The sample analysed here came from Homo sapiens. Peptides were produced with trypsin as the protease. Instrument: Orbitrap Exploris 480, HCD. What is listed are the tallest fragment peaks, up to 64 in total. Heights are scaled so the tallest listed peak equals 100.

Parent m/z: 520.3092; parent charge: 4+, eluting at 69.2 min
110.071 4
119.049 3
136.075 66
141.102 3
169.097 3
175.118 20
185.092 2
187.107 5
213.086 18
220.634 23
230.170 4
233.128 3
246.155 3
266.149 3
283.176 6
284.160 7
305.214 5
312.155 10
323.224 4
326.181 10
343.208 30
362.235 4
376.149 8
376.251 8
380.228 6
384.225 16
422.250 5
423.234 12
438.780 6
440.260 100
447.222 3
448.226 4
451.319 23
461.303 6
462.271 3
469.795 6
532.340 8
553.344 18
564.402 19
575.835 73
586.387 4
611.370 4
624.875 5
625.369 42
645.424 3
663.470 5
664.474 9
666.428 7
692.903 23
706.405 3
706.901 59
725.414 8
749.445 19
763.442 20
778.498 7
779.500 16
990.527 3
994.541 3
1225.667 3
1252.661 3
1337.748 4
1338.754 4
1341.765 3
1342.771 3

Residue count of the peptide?
Number of residues: 16.

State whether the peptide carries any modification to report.
Yes, the peptide has a TMTpro tag on the N-terminus.

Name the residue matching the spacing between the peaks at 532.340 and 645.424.
The peaks are 113.084 apart, matching leucine or isoleucine (L/I) with residue mass 113.084.

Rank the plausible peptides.
[TMTpro]-GVALHRPDVYLLPPAR
Match confidence: 0.99

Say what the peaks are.
175.118 [y1], 246.155 [y2], 343.208 [y3], 440.260 [y4], 220.634 [y4^2], 553.344 [y5], 666.428 [y6], 362.235 [b1], 461.303 [b2], 532.340 [b3], 645.424 [b4], 469.795 [b6^2], 575.835 [b8^2], 384.225 [b8^3], 625.369 [b9^2], 706.901 [b10^2], 763.442 [b11^2], 326.181 [y3-NH3], 422.250 [y4-H2O], 423.234 [y4-NH3], 141.102 [internal PA-CO], 169.097 [internal PA], 185.092 [internal PD-CO], 213.086 [internal PD], 266.149 [internal PPA], 312.155 [internal PDV], 110.071 [immonium H], 136.075 [immonium Y], 305.214 [cleaved tag]

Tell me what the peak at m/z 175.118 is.
m/z 175.118 corresponds to y1, i.e. the last residue (R), charge 1+.

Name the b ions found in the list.
b1, b2, b3, b4, b6, b8, b9, b10 and b11.

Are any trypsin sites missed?
None.